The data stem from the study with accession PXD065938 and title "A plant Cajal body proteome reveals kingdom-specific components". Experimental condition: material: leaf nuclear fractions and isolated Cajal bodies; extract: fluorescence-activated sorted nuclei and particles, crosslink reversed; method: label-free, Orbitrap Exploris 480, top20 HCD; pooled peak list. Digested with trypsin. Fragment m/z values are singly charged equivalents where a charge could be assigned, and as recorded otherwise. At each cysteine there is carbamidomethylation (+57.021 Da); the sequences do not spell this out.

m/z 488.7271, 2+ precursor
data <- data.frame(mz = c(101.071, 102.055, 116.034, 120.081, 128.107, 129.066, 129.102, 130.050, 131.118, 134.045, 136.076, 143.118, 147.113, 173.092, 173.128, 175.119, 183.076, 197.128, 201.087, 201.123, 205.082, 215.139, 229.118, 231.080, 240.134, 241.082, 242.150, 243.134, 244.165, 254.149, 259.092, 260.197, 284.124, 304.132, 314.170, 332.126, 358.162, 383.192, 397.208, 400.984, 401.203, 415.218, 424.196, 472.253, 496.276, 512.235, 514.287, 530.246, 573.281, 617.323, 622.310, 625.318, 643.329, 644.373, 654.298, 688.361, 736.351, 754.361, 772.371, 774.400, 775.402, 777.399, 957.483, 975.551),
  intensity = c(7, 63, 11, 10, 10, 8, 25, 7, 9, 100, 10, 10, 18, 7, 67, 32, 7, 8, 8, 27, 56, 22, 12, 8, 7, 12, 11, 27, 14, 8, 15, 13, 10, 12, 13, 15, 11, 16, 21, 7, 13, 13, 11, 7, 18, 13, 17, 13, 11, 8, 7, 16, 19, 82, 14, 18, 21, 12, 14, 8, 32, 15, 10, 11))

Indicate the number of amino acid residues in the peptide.
It has 9 residues.

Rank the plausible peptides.
#1 IEATVEEAD, probability 99%

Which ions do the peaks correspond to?
102.06  imm(E)
116.03  y1-H2O+
134.05  y1+
205.08  y2+
215.14  a2+
243.13  b2+
314.17  b3+
358.16  int VEE
397.21  b4-H2O+
401.20  int EATV
415.22  b4+
496.28  b5-H2O+
514.29  b5+
625.32  b6-H2O+
643.33  b6+
754.36  b7-H2O+
772.37  b7+